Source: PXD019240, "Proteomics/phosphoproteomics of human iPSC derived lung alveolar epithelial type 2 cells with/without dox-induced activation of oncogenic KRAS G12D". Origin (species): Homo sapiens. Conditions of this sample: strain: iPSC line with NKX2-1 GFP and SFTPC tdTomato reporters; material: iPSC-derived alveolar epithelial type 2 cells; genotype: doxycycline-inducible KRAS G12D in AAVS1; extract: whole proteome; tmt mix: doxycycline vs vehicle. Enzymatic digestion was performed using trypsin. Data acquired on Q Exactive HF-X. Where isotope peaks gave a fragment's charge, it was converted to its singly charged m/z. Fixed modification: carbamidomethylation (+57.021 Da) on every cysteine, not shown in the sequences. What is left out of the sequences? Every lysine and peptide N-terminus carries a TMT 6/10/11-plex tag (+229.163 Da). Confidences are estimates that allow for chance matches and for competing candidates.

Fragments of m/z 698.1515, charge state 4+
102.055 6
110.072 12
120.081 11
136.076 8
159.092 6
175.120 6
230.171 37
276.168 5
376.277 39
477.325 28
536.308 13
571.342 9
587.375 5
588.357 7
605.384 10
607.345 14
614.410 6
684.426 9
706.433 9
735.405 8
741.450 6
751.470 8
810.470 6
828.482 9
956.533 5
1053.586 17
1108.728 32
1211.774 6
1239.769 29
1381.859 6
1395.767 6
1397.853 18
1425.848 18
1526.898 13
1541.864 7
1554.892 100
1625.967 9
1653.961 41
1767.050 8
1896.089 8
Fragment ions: 1554.892 = b9+ | 1653.961 = b10+ | 376.277 = y1+ | 230.171 = intact tag | 1108.728 = b6+ | 1239.769 = b7+ | 477.325 = y2+ | 1425.848 = b8+ | 1397.853 = a8+ | 1526.898 = a9+ | 110.072 = imm(H) | 605.384 = y3+ | 1625.967 = a10+ | 706.433 = y4+ | 1767.050 = b11+ | 751.470 = b5+ | 1896.089 = b12+ | 588.357 = y3-NH3+ | 614.410 = b4+ | 1211.774 = a7+ | 159.092 = imm(W) | 102.055 = imm(E) | 587.375 = y3-H2O+
Ranking:
* LTGLHKMWEVLESTTQTK [almost certain, 99%]
Modifications: only the fixed ones | Precursor mass error: +0.1 ppm | Matched intensity: 76% | Backbone bonds with an ion: 13 of 17 | Neutral mass: 2788.577 Da